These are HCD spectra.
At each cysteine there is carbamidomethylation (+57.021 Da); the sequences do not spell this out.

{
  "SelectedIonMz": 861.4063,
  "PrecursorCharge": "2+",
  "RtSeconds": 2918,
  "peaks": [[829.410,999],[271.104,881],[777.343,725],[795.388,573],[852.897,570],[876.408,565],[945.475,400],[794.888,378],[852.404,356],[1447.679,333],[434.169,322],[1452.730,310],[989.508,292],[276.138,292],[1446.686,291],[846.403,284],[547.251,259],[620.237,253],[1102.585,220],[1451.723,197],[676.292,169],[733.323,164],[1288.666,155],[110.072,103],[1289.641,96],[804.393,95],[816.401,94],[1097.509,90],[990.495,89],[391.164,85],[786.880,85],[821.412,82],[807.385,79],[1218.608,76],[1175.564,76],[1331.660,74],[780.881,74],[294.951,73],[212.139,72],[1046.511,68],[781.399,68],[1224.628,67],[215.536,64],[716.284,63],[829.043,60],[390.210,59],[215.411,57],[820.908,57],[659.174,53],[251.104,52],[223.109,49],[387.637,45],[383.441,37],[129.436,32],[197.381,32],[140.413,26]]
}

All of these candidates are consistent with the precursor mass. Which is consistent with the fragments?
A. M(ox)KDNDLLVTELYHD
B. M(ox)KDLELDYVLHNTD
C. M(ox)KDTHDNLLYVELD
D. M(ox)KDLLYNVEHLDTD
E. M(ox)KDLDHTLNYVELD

The answer is A, M(ox)KDNDLLVTELYHD.

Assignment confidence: 99%
Labelled peaks: y2 at 271.104, y3 at 434.169, y4 at 547.251, y5 at 676.292, y6 at 777.343, y7 at 876.408, y8 at 989.508, y9 at 1102.585, y11 at 1331.660, y12 at 1446.686, b2 at 276.138, b3 at 391.164, b5 at 620.237, b6 at 733.323, b7 at 846.403, b8 at 945.475, b9 at 1046.511, b10 at 1175.564, b11 at 1288.666, b12 at 1451.723, b13^2 at 794.888, b2-CH4SO at 212.139, b6-NH3 at 716.284, parent-CH4SO^2 at 829.410, parent-H2O^2 at 852.404, parent-NH3^2 at 852.897, Imm-H at 110.072, b13^2 iso1 at 795.388, y12 iso1 at 1447.679, b12 iso1 at 1452.730